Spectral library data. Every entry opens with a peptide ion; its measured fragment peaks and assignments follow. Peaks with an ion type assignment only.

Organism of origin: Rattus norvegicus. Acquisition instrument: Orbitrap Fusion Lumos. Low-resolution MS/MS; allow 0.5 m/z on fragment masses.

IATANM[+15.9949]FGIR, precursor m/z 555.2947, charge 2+
- 157.06	100% a2 or y1-H2O
- 175.12	87% y1
- 185.15	80% b2
- 268.19	29% b3-H2O
- 288.37	55% y2
- 339.18	33% b4-H2O
- 345.22	47% y3
- 454.28	26% b5-NH3
- 492.34	54% y4
- 639.32	22% y5
- 753.23	32% y6
- 824.45	25% y7
- 925.34	26% y8
Confidence: 0.99

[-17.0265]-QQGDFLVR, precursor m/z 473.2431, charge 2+
- 120.18	14% Imm-F
- 175.16	100% y1
- 212.11	27% a2
- 223.05	14% b2-NH3
- 240.07	57% b2
- 257.13	26% y2-NH3
- 274.15	70% y2
- 297.12	42% b3
- 325.18	17% y5++
- 387.24	65% y3
- 388.21	16% y3 iso1
- 412.08	38% b4
- 534.27	60% y4
- 535.25	23% y4 iso1
- 649.33	20% y5
- 706.32	38% y6
Confidence: 0.99